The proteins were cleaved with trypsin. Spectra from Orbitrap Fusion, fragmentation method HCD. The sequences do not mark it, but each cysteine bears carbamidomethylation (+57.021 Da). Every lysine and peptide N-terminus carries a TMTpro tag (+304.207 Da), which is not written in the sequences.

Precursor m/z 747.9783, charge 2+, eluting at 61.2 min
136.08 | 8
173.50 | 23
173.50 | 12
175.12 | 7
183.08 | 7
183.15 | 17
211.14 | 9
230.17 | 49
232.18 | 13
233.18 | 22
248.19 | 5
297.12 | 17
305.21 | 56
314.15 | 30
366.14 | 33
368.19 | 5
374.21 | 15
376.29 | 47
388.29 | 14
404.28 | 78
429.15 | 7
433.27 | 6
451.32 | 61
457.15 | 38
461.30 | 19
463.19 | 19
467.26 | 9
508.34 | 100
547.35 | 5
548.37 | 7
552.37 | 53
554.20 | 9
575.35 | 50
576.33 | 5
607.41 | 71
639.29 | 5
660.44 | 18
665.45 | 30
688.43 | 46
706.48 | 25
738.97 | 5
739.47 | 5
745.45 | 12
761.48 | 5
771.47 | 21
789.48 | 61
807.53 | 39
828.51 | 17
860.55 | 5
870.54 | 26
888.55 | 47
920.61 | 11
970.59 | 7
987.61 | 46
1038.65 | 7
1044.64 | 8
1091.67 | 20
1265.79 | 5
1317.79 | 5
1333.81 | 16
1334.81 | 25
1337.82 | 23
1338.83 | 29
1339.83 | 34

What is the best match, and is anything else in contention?
- VGNLTVVGK - 0.99

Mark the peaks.
305.21	whole tag
376.29	a1+
404.28	b1+
451.32	y1+
461.30	b2+
508.34	y2+
547.35	a3+
575.35	b3+
607.41	y3+
660.44	a4+
688.43	b4+
706.48	y4+
738.97	parent-H2O++
739.47	parent-NH3++
761.48	a5+
771.47	b5-H2O+
789.48	b5+
807.53	y5+
860.55	a6+
870.54	b6-H2O+
888.55	b6+
920.61	y6+
970.59	b7-NH3+
987.61	b7+
1044.64	b8+
1091.67	y8+

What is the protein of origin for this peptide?
Aspartate aminotransferase, cytoplasmic (Got1, P13221), residues 268 to 276.

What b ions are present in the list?
b1, b2, b3, b4, b5, b6, b7 and b8.

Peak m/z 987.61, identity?
Peak at m/z 987.61, assigned b7+: the first 7 residues (VGNLTVV), charge 1+.

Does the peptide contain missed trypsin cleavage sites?
No missed cleavages.